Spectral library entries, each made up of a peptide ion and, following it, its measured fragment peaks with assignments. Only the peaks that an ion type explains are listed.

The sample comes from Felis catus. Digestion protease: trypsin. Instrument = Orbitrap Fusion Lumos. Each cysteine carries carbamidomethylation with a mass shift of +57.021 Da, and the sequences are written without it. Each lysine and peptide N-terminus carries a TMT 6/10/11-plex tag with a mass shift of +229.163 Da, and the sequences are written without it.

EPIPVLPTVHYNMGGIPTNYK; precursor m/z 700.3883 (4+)
-----
• 110.071|35 = H immonium
• 171.112|26 = internal-GI
• 199.107|19 = internal-PT
• 230.170|49 = intact tag
• 359.212|36 = b1
• 376.275|82 = y1
• 426.245|48 = y5^2
• 539.339|62 = y2
• 569.349|71 = b3
• 653.382|81 = y3
• 656.895|39 = b10^2
• 737.402|17 = y4-NH3
• 738.428|32 = b11^2
• 754.430|60 = y4
• 765.471|58 = b5
• 795.448|44 = b12^2
• 851.482|67 = y5
• 860.967|17 = b13^2
• 878.555|74 = b6
• 889.479|17 = b14^2
• 917.990|100 = b15^2
• 974.532|19 = b16^2
• 1175.726|43 = b9
-----
Estimated probability: 0.99

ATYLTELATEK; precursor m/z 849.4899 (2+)
-----
• 230.170|100 = intact tag
• 273.212|22 = a1
• 301.207|45 = b1
• 374.261|12 = a2
• 376.276|52 = y1
• 402.255|40 = b2
• 505.319|20 = y2
• 537.324|15 = a3
• 547.307|9 = b3-H2O
• 565.319|42 = b3
• 606.366|34 = y3
• 650.407|10 = a4
• 677.403|32 = y4
• 678.403|55 = b4
• 779.449|18 = b5
• 790.487|19 = y5
• 890.481|9 = b6-H2O
• 908.491|37 = b6
• 919.527|12 = y6
• 1020.575|21 = y7
• 1021.577|50 = b7
• 1092.612|15 = b8
• 1133.661|10 = y8
• 1296.721|8 = y9
-----
Estimated probability: 0.99

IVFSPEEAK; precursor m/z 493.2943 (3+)
-----
• 102.055|8 = E immonium
• 120.081|21 = F immonium
• 199.107|22 = internal-PE-CO
• 227.102|24 = internal-PE
• 230.170|45 = intact tag
• 314.133|7 = internal-SPE
• 315.260|11 = a1
• 343.254|42 = b1
• 356.146|13 = internal-PEE
• 376.276|92 = y1
• 392.723|15 = y5-H2O^2
• 401.726|7 = y5^2
• 442.323|68 = b2
• 447.313|96 = y2
• 558.344|16 = y3-H2O
• 561.397|11 = a3
• 576.355|85 = y3
• 589.391|89 = b3
• 648.427|16 = a4
• 658.413|50 = b4-H2O
• 676.423|100 = b4
• 687.386|26 = y4-H2O
• 705.398|35 = y4
• 902.518|19 = b6
-----
Estimated probability: 0.99

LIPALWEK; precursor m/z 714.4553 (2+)
-----
• 183.149|14 = internal-IP-CO
• 211.144|7 = internal-IP
• 230.170|100 = intact tag
• 282.181|12 = internal-IPA
• 315.260|20 = a1
• 343.254|72 = b1
• 376.276|48 = y1
• 428.344|13 = a2
• 456.338|56 = b2
• 505.319|15 = y2
• 624.429|12 = b4
• 691.397|22 = y3
• 875.513|7 = y5
• 972.571|93 = y6
• 1085.654|13 = y7
-----
Estimated probability: 0.99